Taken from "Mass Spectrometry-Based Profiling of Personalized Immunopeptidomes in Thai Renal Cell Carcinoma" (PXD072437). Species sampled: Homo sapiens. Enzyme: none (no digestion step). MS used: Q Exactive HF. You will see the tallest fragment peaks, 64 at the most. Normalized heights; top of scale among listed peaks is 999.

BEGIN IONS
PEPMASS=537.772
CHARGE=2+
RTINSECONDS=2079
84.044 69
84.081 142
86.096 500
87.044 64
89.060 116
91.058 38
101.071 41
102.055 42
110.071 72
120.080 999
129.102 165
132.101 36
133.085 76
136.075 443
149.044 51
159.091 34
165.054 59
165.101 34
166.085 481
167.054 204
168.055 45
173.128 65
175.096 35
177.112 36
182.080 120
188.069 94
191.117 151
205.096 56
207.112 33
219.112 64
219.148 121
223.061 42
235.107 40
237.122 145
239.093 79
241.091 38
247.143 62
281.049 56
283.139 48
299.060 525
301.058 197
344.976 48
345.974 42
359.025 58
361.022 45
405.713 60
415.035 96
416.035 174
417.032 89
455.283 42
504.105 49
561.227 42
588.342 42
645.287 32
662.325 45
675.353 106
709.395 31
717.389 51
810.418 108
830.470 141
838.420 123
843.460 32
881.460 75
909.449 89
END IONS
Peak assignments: 166.085 (y1), 237.122 (y2), 675.353 (b6), 838.420 (b7), 909.449 (b8), 219.112 (y2-18), 810.418 (a7), 881.460 (a8), 84.044 (imm Q-17), 101.071 (imm Q), 120.080 (imm F), 136.075 (imm Y)
Candidates:
1. VQRGSFYAF (confidence 90%)
Chemical formula: C51H71N13O13
Explained intensity: 37%
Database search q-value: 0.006
From protein: Nucleoside diphosphate phosphatase ENTPD5 (ENTPD5, O75356)
Species: Homo sapiens
Precursor neutral mass: 1073.529 Da
Residues the ladder does not order: V1-F6